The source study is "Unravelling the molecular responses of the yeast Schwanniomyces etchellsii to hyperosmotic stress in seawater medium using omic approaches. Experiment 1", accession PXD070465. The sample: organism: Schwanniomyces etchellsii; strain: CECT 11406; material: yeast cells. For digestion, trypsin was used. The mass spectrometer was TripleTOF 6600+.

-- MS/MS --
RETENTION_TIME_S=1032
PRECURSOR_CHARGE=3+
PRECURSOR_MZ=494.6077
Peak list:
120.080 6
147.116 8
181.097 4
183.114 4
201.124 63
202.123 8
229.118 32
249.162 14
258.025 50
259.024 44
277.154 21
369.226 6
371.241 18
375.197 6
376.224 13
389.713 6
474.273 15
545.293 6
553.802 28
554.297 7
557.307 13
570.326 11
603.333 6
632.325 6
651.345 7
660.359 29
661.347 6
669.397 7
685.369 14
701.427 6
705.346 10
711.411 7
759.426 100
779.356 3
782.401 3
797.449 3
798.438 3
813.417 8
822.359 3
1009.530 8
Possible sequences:
#1 LYVPPVQQGEPVR, secure, 99%
Mods: none | Formula: C68H108N18O19 | Precursor error: -1.7 ppm | Explained intensity: 28% | Backbone bonds with an ion: 8 of 12 | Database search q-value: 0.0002 | Precursor neutral mass: 1480.801 Da | Order taken from the database: L1-Y2, G9-E10, P11-R13
Peak identities:
553.802	y10++
277.154	b2+
371.241	y3+
249.162	a2+
685.369	y6+
376.224	b3+
557.307	y5+
570.326	b5+
1009.530	y9+
813.417	y7+
669.397	b6+
545.293	y10-NH3++
603.333	y11++
797.449	b7+